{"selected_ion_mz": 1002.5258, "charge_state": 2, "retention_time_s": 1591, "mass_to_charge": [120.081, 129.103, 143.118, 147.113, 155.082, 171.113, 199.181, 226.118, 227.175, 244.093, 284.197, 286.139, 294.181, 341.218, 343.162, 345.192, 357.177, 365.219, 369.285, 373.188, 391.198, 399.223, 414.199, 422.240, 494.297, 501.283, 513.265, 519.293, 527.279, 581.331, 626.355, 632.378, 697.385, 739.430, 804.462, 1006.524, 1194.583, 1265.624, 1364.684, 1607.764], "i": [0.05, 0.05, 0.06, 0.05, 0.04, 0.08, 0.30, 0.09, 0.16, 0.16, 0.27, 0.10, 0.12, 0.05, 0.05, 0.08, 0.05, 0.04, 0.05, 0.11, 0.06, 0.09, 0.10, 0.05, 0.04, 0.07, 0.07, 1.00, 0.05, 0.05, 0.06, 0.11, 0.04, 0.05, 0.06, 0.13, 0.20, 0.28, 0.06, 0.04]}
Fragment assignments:
- immonium F, 120.081
- y1-H2O+, 129.103
- int. IG-CO, 143.118
- y1+, 147.113
- int. PG, 155.082
- int. IG, 171.113
- a2+, 199.181
- int. PGA, 226.118
- b2+, 227.175
- int. DQ, 244.093
- b3+, 284.197
- int. GLD, 286.139
- y2+, 294.181
- int. DQV, 343.162
- int. LDQ, 357.177
- y3+, 365.219
- int. PGAF, 373.188
- int. IGLD, 399.223
- int. GLDQ, 414.199
- y4+, 422.240
- b5-H2O+, 494.297
- y5+, 519.293
- y6+, 632.378
- b7+, 739.430
- y8+, 804.462
- y10+, 1006.524
- y12+, 1194.583
- y13+, 1265.624
- y14+, 1364.684
- y16+, 1607.764
Top candidate: IIGLDQVAGMSDTALPGAFK
Estimated confidence: 99%
PTMs: none | Precursor error: -1.4 ppm | Share of listed intensity explained: 87% | Bond coverage: 14 of 19 | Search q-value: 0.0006 | Taxon: Pteropus alecto | Neutral mass: 2003.037 Da | Order not shown by the fragments: D5-Q6, G9-M10, S11-D12, T13-A14

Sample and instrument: The sample originates from Pteropus alecto. The protease used was trypsin. Note that the data were acquired on Q Exactive HF with HCD fragmentation.